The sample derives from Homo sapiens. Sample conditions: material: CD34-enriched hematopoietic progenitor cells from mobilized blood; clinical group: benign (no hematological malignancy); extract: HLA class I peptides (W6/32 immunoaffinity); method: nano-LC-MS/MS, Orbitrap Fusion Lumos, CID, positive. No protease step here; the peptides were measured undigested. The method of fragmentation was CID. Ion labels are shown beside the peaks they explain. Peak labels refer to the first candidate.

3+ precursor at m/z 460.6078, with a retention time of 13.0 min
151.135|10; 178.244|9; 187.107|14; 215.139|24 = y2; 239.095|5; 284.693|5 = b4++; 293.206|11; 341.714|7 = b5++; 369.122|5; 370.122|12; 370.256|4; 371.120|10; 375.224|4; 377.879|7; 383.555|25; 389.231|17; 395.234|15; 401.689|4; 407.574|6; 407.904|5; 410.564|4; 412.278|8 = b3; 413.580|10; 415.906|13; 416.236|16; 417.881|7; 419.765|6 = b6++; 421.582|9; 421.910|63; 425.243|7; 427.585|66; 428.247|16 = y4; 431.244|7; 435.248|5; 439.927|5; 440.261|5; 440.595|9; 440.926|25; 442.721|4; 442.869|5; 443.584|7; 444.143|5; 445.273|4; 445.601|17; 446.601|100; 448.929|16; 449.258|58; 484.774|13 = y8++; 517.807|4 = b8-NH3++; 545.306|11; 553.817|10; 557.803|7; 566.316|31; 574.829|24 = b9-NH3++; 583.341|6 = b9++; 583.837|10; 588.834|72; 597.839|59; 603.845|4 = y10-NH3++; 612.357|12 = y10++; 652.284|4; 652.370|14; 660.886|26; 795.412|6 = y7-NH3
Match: RVRRNRNVNPV
Est. probability: 90%
Mods: none
Calculated monoisotopic mass: 1378.8018 Da
Cleavages seen: 7 of 10
Source protein: Cathepsin G (CTSG, P08311)
Precursor neutral mass: 1378.802 Da
Order not fixed by the main ion series: V2-R3, V8-N9, P10-V11